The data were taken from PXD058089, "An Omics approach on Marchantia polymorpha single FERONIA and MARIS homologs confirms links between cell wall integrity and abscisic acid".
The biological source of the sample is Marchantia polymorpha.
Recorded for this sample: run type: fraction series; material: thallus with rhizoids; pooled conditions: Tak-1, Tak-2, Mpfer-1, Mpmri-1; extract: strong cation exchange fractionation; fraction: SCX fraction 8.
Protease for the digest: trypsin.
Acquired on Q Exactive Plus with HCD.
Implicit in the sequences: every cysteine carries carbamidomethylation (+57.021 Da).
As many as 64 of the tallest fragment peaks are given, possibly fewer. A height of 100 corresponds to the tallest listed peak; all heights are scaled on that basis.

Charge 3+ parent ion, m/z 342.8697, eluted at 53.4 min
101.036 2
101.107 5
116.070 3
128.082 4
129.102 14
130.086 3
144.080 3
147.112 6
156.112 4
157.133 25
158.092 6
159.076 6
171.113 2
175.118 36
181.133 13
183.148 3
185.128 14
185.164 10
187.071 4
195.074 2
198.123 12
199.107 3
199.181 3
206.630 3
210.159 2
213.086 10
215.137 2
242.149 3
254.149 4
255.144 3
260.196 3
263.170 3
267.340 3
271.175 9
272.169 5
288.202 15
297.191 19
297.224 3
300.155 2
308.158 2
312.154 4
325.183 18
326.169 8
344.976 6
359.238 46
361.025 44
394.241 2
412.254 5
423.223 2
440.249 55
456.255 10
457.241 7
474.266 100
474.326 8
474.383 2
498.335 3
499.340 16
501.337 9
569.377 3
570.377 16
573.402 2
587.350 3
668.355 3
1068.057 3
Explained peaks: 101.107 a1; 157.133 internal-AI-CO; 158.092 y1-NH3; 159.076 internal-DA-CO; 175.118 y1; 185.128 internal-AI; 187.071 internal-DA; 210.159 b2-H2O; 213.086 internal-DP; 271.175 y2-NH3; 288.202 y2; 300.155 internal-LDA; 312.154 internal-VDP; 325.183 b3-H2O; 326.169 b3-NH3; 359.238 y3; 412.254 a4; 423.223 b4-NH3; 440.249 b4; 456.255 y4-H2O; 457.241 y4-NH3; 474.266 y4; 587.350 y5; 668.355 b6
Ranking:
1. KVDPLDAIR (99%)
PTMs: none; Chemical formula: C45H79N13O14; Calculated mass: 1025.5869 Da; Precursor error: +0.3 ppm; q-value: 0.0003